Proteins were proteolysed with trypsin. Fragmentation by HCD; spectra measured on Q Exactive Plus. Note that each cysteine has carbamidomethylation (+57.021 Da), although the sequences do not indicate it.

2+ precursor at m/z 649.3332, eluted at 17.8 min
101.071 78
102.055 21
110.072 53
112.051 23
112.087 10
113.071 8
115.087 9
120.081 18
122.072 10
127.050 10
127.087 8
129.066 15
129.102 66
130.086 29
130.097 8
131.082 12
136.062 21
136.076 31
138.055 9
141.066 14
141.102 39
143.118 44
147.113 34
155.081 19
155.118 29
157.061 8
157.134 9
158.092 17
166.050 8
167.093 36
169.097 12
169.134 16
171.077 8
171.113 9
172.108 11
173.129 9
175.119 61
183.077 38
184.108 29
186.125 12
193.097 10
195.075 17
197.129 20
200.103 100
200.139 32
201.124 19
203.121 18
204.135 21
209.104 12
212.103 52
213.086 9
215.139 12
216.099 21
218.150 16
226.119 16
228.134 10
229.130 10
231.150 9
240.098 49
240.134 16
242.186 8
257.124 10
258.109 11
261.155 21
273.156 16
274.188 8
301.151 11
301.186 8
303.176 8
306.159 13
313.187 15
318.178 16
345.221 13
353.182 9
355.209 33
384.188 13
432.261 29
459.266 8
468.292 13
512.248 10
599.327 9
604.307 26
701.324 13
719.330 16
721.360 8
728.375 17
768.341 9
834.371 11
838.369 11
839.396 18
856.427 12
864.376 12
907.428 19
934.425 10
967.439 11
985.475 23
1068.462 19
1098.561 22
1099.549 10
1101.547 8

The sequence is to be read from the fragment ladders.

The precursor is at m/z 649.3332, its charge is 2+, and its neutral mass is 1296.652 Da.

Starting from water plus a proton (19.018), the y series reads from the C-terminus:
y1 147.113: +128.095 = K
y2 218.150: +71.037 = A
y3 355.209: +137.059 = H
y4 468.292: +113.083 = L/I
y5 599.327: +131.035 = M
y6 728.375: +129.048 = E
y7 856.427: +128.052 = Q
y8 985.475: +129.048 = E
y9 1098.561: +113.086 = L/I
From the last y ion to the intact peptide (MH+): 199.10 = a gap that may be A + Q (this step gives no order)

b series from the N-terminal end, starting value H+ (1.007):
b2 200.103: +199.096 = a gap that may be A + Q (this step gives no order)
b3 313.187: +113.084 = L/I

Together the steps give {199.096}LEQEMLHAK, with each open stretch written as its mass. L is written for L/I.

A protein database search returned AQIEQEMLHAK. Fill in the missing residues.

199.096 Da is AQ, whose residues add up to 199.096.
Its calculated mass is 1296.650 Da, and the precursor gives 1296.652.

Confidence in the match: confident
Peak annotations: imm Q (101.071), imm E (102.055), imm H (110.072), y1-H2O+ (129.102), y1-NH3+ (130.086), y1+ (147.113), a2+ (172.108), b2-NH3+ (183.077), b2+ (200.103), y2-H2O+ (200.139), y2-NH3+ (201.124), y2+ (218.150), b3+ (313.187), y3+ (355.209), y4+ (468.292), y5+ (599.327), y6+ (728.375), y7+ (856.427), y8+ (985.475), y9+ (1098.561)